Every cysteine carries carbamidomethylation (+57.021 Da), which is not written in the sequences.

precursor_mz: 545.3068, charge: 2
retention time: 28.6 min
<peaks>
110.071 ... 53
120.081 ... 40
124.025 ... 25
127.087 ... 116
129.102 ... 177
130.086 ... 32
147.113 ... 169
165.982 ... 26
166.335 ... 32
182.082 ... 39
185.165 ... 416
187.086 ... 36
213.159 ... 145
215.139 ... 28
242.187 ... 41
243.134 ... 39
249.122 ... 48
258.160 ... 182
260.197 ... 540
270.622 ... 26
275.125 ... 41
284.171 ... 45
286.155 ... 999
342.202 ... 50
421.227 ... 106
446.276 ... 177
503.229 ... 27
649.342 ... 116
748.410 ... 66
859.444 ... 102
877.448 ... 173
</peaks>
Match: VLEVLDHHK
Reliability: near certain, 99%
Formula: C49H80N14O14 | Mass error: +1.1 ppm | Bond coverage: 6 of 8 | Precursor neutral mass: 1088.599 Da
Ions assigned:
mz,ion
110.071,Imm-H
129.102,y1-18
130.086,y1-17
147.113,y1
185.165,a2
213.159,b2
284.171,y2
342.202,b3
421.227,y3
649.342,y5
748.410,y6
859.444,y7-18
877.448,y7

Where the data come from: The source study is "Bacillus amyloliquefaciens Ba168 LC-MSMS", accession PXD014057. The sample was taken from Bacillus amyloliquefaciens. The sample: strain: Ba168 (CGMCC 6462); material: culture supernatant proteins; medium: inorganic nitrogen medium (glucose, ammonium sulfate); time: 72 h; extract: ammonium sulfate precipitate, tryptic digest. The proteins underwent trypsin digestion. The instrument was Q Exactive.